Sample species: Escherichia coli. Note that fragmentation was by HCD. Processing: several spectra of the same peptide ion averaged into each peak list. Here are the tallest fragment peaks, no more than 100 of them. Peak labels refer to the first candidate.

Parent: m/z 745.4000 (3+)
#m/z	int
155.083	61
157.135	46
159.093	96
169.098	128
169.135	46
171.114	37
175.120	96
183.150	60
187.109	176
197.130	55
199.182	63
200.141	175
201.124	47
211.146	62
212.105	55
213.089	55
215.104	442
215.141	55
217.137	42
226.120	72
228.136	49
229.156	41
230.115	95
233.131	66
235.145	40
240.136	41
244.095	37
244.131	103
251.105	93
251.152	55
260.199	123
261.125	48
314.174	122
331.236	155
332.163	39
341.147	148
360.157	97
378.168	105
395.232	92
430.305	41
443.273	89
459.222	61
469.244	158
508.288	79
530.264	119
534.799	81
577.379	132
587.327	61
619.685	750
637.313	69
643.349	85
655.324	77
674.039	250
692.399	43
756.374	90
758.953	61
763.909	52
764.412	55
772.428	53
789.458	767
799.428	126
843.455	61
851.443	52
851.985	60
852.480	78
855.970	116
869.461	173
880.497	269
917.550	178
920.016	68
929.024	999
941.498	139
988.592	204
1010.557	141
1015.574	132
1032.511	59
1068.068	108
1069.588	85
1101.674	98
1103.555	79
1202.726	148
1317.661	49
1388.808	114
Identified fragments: 260.199 -> y2, 331.236 -> y3, 430.305 -> y4, 577.379 -> y5, 692.399 -> y6, 789.458 -> y7, 395.232 -> y7++, 917.550 -> y8, 988.592 -> y9, 1101.674 -> y10, 1202.726 -> y11, 1388.808 -> y12, 758.953 -> y13++, 851.985 -> y15++, 880.497 -> y16++, 929.024 -> y17++, 619.685 -> y17+++, 1010.557 -> y18++, 674.039 -> y18+++, 1068.068 -> y19++, 215.104 -> b2, 378.168 -> b3, 1317.661 -> b12, 772.428 -> y7-NH3, 920.016 -> y17-H2O++, 360.157 -> b3-H2O, 187.109 -> a2, 155.083 -> internal-PG, 171.114 -> internal-VA, 197.130 -> internal-TL-H2O, 200.141 -> internal-AK, 212.105 -> internal-PGG, 213.089 -> internal-PD, 215.141 -> internal-TL, 233.131 -> internal-YP-CO, 244.095 -> internal-GGE, 261.125 -> internal-YP, 341.147 -> internal-PGGE, 459.222 -> internal-PDFV, 469.244 -> internal-PGGEK, 530.264 -> internal-PDFVA, 643.349 -> internal-PDFVAL, 655.324 -> internal-PGGEKW, 159.093 -> imm(W), 852.480 -> y15++ M+1
Ranked matches:
1. VDYPGGEKWTLAKPDFVALK, 99%
Matched intensity: 71%
Protein: Trehalose-6-phosphate hydrolase (treC, P28904)
Residues: 282-301